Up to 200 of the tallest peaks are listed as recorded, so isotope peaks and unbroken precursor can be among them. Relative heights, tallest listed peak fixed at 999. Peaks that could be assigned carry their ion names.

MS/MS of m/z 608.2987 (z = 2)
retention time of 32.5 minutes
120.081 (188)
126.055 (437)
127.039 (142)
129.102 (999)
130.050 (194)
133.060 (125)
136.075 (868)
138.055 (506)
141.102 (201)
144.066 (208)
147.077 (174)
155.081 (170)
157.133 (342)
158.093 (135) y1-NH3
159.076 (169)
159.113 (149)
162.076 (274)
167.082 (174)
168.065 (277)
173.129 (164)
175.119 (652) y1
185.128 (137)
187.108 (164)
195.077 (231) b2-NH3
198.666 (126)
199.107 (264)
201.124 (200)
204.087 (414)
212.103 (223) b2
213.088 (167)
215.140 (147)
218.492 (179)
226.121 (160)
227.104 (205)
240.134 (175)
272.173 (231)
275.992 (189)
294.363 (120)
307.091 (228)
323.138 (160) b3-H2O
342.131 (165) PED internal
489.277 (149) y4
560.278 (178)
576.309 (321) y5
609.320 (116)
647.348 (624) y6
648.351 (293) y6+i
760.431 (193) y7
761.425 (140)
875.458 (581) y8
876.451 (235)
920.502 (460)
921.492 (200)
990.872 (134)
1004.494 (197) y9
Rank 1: NPEDLASQSVR
Assignment confidence: 90%
Competing matches: nothing close
Modified residues: none
Precursor mass error: -5.2 ppm
Explained intensity: 28%
Bonds covered: 7 of 10
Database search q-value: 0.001
Observed mass: 1214.583 Da
Peptide ends: one end was not made by the enzyme

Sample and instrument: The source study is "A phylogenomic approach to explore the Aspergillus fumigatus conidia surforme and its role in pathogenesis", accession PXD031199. Digest: trypsin. Measurements were performed with Q Exactive HF as the instrument.